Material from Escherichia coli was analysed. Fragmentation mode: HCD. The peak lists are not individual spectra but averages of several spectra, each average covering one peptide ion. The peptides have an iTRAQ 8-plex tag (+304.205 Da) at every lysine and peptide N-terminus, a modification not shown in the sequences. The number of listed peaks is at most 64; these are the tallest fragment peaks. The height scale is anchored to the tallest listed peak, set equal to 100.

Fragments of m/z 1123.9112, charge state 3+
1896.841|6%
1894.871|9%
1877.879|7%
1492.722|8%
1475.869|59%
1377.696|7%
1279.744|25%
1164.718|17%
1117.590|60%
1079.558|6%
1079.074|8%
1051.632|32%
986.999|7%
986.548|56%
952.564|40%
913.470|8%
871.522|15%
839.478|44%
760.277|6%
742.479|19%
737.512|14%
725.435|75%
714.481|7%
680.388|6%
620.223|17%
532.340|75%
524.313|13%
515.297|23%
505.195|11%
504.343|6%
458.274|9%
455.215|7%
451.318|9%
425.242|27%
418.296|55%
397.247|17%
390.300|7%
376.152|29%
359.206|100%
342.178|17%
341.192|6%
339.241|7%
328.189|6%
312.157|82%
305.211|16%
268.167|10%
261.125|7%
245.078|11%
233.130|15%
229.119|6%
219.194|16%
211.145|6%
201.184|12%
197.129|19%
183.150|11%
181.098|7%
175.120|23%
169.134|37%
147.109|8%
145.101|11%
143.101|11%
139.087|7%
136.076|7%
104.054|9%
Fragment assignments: 175.120: y1 | 359.206: y3 | 458.274: y4 | 515.297: y5 | 725.435: y7 | 839.478: y8 | 952.564: y9 | 1051.632: y10 | 1164.718: y11 | 1279.744: y12 | 1475.869: y14 | 418.296: b1 | 532.340: b2 | 742.479: b4 | 871.522: b5 | 986.548: b6 | 1117.590: b7 | 1377.696: b9 | 1492.722: b10 | 1894.871: b14 | 341.192: y3-H2O | 342.178: y3-NH3 | 390.300: a1 | 504.343: a2 | 714.481: a4 | 169.134: int. PV-CO | 183.150: int. PI-CO | 197.129: int. PV | 211.145: int. PI | 229.119: int. DI | 233.130: int. PY-CO | 245.078: int. ED | 261.125: int. PY | 268.167: int. PLG | 312.157: int. PVD | 328.189: int. VDI | 376.152: int. PYD | 425.242: int. PVDI | 455.215: int. PIED | 505.195: int. PYDE | 524.313: int. PVDIV | 620.223: int. PYDEN[Deamidated] | 104.054: imm(M) | 136.076: imm(Y) | 305.211: cleaved tag
Suggested sequence: INPIEDMPYDEN[Deamidated]GTPVDIVLNPLGVPSR
Chance of being right: 99%
Molecular formula: C142[13C]7H237N36[15N]O49S; Theoretical neutral mass: 3368.7117 Da; Taxon: Escherichia coli